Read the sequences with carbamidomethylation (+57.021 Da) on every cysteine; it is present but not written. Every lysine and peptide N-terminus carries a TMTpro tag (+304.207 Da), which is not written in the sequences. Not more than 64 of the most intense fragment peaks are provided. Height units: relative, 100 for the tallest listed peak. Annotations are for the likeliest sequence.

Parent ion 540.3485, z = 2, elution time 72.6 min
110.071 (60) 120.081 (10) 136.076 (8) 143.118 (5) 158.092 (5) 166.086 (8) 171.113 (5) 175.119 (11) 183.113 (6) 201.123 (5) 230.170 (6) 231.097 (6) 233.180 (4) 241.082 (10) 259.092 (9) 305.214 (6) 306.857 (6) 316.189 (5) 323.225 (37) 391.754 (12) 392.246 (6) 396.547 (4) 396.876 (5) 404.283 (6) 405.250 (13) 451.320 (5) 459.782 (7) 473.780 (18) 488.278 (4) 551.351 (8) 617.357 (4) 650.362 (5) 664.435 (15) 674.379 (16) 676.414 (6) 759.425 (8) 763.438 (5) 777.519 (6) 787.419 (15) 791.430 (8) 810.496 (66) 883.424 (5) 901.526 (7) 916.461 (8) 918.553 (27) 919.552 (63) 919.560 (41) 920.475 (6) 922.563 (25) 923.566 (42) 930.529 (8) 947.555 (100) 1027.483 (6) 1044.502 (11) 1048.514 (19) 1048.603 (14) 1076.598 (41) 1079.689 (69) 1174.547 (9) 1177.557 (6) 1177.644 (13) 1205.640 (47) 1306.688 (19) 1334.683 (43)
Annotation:
175.119  y_1+ +R
676.414  y_6+
404.283  b_1+ +V
551.351  b_2+ +F
664.435  b_3+ +L
777.519  b_4+ +L
158.092  y_1-NH3+
1079.689  prec+
120.081  imm F
305.214  cleaved tag
Best hit: VFLLAGR
Assignment confidence: 90%
Modifications: only the fixed ones | Molecular formula: C45[13C]7H87N11[15N]2O11 | Theoretical neutral mass: 1078.6824 Da | Intensity explained: 13% | Cleavages seen: 5 of 6 | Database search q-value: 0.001 | Order taken from the database: A5-G6

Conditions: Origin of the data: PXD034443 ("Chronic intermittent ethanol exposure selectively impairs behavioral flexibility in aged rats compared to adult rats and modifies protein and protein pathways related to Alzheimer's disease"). Source organism: Rattus norvegicus. The sample: material: hippocampus; time: aged (70 weeks old at start); tmt mix: ethanol gavage and water gavage rats; fraction: 2. Proteolysis: trypsin. Note that the instrument was Q Exactive HF.